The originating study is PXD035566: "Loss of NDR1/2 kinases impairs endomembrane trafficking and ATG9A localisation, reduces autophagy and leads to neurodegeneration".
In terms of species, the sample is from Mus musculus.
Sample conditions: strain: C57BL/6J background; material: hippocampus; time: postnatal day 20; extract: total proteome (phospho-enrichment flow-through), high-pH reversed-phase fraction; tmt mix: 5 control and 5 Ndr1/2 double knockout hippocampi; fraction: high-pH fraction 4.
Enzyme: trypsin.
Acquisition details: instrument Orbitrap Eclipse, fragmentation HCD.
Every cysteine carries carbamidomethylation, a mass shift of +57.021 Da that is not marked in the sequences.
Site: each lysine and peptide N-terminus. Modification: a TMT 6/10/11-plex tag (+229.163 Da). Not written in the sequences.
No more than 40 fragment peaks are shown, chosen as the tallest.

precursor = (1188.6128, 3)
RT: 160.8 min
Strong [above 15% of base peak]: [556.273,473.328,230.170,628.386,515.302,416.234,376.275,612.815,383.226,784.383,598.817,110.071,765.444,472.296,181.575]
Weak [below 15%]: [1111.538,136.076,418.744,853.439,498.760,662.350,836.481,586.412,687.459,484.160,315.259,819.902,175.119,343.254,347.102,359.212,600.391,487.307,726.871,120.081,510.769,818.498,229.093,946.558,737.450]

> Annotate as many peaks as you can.
110.071: imm H | 136.076: imm Y | 229.093: int. NN | 230.170: whole tag | 347.102: int. ACD | 376.275: y1 | 383.226: b5(2+) | 416.234: b2 | 418.744: b6(2+) | 473.328: y2 | 484.160: int. HACD | 487.307: a3 | 498.760: b7(2+) | 515.302: b3 | 556.273: b8(2+) | 586.412: y3 | 600.391: a4 | 612.815: b9(2+) | 628.386: b4 | 662.350: b10(2+) | 687.459: y4 | 726.871: b11(2+) | 737.450: a5 | 765.444: b5 | 784.383: b12(2+) | 818.498: y5 | 819.902: b13(2+) | 836.481: b6 | 946.558: y6 | 1111.538: b8

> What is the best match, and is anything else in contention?
ADVIHACDIVEDAAIAYGYNNIQMTLPK (prob. 0.99)

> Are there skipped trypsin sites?
Missed cleavages: none.

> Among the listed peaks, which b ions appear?
b2, b3, b4, b5, b6, b7, b8, b9, b10, b11, b12 and b13.